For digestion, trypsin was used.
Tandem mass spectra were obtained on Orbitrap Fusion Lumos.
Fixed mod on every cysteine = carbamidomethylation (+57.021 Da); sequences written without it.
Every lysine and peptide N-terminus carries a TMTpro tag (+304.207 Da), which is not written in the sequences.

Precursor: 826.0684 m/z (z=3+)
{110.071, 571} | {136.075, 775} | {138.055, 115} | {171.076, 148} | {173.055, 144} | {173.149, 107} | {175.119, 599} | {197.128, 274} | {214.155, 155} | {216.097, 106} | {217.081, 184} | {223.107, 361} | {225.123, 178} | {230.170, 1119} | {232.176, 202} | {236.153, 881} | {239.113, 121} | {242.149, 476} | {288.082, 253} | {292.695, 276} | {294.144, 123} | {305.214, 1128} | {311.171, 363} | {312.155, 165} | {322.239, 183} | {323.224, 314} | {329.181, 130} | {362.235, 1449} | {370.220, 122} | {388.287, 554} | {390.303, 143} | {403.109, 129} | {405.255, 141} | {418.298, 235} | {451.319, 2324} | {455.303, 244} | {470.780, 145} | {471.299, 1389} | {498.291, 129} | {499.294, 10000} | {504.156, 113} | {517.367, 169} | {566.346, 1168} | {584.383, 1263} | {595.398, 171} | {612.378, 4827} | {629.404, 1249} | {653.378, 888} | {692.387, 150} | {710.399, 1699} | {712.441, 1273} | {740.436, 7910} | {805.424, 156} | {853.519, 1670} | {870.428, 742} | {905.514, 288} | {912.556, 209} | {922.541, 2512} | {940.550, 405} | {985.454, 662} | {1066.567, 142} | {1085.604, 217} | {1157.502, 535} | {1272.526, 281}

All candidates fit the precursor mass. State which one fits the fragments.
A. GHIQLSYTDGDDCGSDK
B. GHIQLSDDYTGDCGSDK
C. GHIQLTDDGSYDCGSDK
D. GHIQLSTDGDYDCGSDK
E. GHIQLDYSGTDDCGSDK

Option A. b and y ions that find a matching peak: 15 for A, 13 for B, 11 for C, 13 for D and 11 for E.

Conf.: 0.99
Ion assignments:
* 451.319 = y1 +K
* 566.346 = y2 +D
* 653.378 = y3 +S
* 710.399 = y4 +G
* 870.428 = y5 +C
* 985.454 = y6 +D
* 1157.502 = y8 +GD
* 1272.526 = y9 +D
* 362.235 = b1 +G
* 499.294 = b2 +H
* 612.378 = b3 +I
* 740.436 = b4 +Q
* 853.519 = b5 +L
* 940.550 = b6 +S
* 470.780 = b6²⁺
* 692.387 = y4-H2O
* 922.541 = b6-H2O
* 1085.604 = b7-H2O
* 471.299 = a2
* 584.383 = a3
* 712.441 = a4
* 912.556 = a6
* 173.055 = int DG
* 214.155 = int IQ-CO
* 217.081 = int TD
* 242.149 = int IQ
* 288.082 = int DGD
* 311.171 = int QLS-H2O
* 329.181 = int QLS
* 403.109 = int DGDD
* 110.071 = imm. H
* 136.075 = imm. Y
* 305.214 = whole tag